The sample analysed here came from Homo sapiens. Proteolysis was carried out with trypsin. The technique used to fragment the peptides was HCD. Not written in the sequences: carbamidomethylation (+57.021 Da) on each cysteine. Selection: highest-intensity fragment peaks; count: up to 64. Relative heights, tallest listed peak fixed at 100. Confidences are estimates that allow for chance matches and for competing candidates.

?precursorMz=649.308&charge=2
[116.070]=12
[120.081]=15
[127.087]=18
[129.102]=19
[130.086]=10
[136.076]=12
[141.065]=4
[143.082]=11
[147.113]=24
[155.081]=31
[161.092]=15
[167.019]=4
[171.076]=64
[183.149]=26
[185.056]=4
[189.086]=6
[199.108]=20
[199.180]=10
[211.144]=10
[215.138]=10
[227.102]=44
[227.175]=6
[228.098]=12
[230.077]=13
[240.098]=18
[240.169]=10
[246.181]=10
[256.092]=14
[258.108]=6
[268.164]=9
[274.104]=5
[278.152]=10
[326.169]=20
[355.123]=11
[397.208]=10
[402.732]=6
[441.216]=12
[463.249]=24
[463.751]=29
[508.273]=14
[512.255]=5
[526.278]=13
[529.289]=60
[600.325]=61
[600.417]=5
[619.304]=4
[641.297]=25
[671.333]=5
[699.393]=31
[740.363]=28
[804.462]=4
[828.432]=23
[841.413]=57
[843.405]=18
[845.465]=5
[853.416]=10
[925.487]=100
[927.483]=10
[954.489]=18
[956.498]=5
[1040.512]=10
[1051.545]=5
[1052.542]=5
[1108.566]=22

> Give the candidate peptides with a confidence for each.
#1 (+42.01)-GASDPEVAPWAR - 0.90

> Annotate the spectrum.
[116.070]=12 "?"
[120.081]=15 "?"
[127.087]=18 "?"
[129.102]=19 "?"
[130.086]=10 "?"
[136.076]=12 "?"
[141.065]=4 "?"
[143.082]=11 "a2"
[147.113]=24 "?"
[155.081]=31 "?"
[161.092]=15 "?"
[167.019]=4 "?"
[171.076]=64 "b2"
[183.149]=26 "?"
[185.056]=4 "?"
[189.086]=6 "?"
[199.108]=20 "?"
[199.180]=10 "?"
[211.144]=10 "?"
[215.138]=10 "?"
[227.102]=44 "?"
[227.175]=6 "?"
[228.098]=12 "?"
[230.077]=13 "?"
[240.098]=18 "b3-H2O"
[240.169]=10 "?"
[246.181]=10 "?"
[256.092]=14 "int(ASD-H2O)"
[258.108]=6 "b3"
[268.164]=9 "int(VAP)"
[274.104]=5 "int(ASD)"
[278.152]=10 "?"
[326.169]=20 "int(PEV)"
[355.123]=11 "b4-H2O"
[397.208]=10 "int(PEVA)"
[402.732]=6 "?"
[441.216]=12 "?"
[463.249]=24 "y8++"
[463.751]=29 "?"
[508.273]=14 "?"
[512.255]=5 "y4-NH3"
[526.278]=13 "?"
[529.289]=60 "y4"
[600.325]=61 "y5"
[600.417]=5 "?"
[619.304]=4 "?"
[641.297]=25 "?"
[671.333]=5 "?"
[699.393]=31 "y6"
[740.363]=28 "?"
[804.462]=4 "?"
[828.432]=23 "y7"
[841.413]=57 "?"
[843.405]=18 "?"
[845.465]=5 "?"
[853.416]=10 "?"
[925.487]=100 "y8"
[927.483]=10 "?"
[954.489]=18 "?"
[956.498]=5 "?"
[1040.512]=10 "y9"
[1051.545]=5 "?"
[1052.542]=5 "?"
[1108.566]=22 "?"
Probable co-eluting peptide: STGPITVAEYMK, charge 2, m/z 648.83; its peaks: y1 147.113, b2 189.086, y2 278.152, y3 441.216, y5 641.297, y6 740.363, y7 841.413, y8 954.489, y9 1051.545, y10 1108.566